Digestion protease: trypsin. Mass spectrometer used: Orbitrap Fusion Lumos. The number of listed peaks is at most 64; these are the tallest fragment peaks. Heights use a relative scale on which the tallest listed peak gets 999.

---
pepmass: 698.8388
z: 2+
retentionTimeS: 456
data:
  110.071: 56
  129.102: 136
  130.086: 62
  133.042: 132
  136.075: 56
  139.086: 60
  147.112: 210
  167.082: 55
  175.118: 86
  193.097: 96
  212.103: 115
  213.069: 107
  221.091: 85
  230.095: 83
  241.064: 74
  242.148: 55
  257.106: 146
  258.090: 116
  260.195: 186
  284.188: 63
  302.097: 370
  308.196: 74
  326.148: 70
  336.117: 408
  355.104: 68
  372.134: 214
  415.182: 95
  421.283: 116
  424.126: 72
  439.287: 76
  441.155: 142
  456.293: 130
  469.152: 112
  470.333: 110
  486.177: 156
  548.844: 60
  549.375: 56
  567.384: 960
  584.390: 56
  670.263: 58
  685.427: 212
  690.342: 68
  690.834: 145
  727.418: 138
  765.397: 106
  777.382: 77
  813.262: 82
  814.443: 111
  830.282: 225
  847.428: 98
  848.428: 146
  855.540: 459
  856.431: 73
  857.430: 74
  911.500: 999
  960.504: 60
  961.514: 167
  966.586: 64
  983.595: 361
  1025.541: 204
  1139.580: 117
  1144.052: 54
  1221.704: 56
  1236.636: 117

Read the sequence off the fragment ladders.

With a charge of 2+, the precursor at m/z 698.8388 amounts to 1395.663 Da as a neutral molecule.

From the C-terminus, the y series, with water plus one proton (19.018) as its origin:
y1 147.112: +128.094 = K
y2 260.195: +113.083 = L/I
y4 470.333: +210.138 = possibly L/I + P
y5 567.384: +97.051 = P
y6 727.418: +160.034 = C(+57.02)
y7 814.443: +87.025 = S
y8 911.500: +97.057 = P
y9 1025.541: +114.041 = N
y10 1139.580: +114.039 = N
y11 1236.636: +97.056 = P
From the final y ion to the full peptide (MH+): 160.03 = C(+57.02)

With a proton (1.007) as the starting point, the b ladder from the N-terminus reads:
b2 258.090: +257.083 = possibly C(+57.02) + P, or E + Q
b3 372.134: +114.044 = N
b4 486.177: +114.043 = N
b6 670.263: +184.086 = possibly P + S
b7 830.282: +160.019 = C(+57.02)

Partial sequence: C[+57.0215]PNNPSC[+57.0215]P[gap 210.138]LK. Leu and Ile weigh the same, so both are written L.

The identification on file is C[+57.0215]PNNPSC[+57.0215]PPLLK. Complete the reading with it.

PL weighs 210.137, for the gap of 210.138.
Its calculated mass is 1395.664 Da, and the precursor gives 1395.663.

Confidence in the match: near certain
Labelled peaks: y_8 at 911.50, y_5 at 567.38, b_7 at 830.28, b_3 at 372.13, y_1 at 147.11, y_9 at 1025.54, y_2 at 260.20, b_4 at 486.18, y_6 at 727.42, y_1-H2O at 129.10, a_1 at 133.04, y_11 at 1236.64, y_10 at 1139.58, b_2 at 258.09, int. PPLL at 421.28, int. PN at 212.10, b_4-NH3 at 469.15, y_7 at 814.44, y_4 at 470.33, a_2 at 230.10, b_7-NH3 at 813.26, int. PPL at 308.20, b_3-NH3 at 355.10, y_1-NH3 at 130.09, b_6 at 670.26